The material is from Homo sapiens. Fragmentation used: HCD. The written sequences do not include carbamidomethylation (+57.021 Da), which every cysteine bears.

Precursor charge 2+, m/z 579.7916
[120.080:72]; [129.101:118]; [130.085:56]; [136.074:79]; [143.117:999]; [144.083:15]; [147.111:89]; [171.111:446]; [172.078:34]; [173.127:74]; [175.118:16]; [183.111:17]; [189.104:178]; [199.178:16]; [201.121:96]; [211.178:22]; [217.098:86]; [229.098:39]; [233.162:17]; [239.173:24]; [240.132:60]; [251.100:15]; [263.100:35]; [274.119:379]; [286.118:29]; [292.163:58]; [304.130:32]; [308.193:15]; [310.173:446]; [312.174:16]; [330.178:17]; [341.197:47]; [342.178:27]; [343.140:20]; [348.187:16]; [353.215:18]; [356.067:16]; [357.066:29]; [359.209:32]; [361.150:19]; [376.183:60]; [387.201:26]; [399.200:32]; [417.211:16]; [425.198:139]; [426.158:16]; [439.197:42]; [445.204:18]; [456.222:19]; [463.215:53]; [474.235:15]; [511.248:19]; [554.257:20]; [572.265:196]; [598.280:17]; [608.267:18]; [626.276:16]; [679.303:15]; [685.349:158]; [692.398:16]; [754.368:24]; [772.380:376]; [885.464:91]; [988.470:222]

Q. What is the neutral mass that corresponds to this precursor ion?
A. Subtract 1.00728 from the m/z and multiply the result by 2: 1157.569 Da.

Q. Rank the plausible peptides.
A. LCLSLFDYK - 99%

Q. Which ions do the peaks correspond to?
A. 310.173 y2, 274.119 b2, 772.380 y6, 572.265 y4, 685.349 y5, 425.198 y3, 129.101 y1-H2O, 201.121 internal LS, 885.464 y7, 147.111 y1, 136.074 imm. Y, 173.127 internal LS-CO, 120.080 imm. F, 376.183 internal LFD, 292.163 y2-H2O, 130.085 y1-NH3, 463.215 internal SLFD, 263.100 internal FD, 359.209 a3, 387.201 b3, 754.368 y6-H2O, 343.140 internal CLS-H2O, 554.257 y4-H2O, 456.222 b4-H2O, 361.150 internal CLS, 183.111 internal LS-H2O, 330.178 internal SLF-H2O, 348.187 internal SLF, 474.235 b4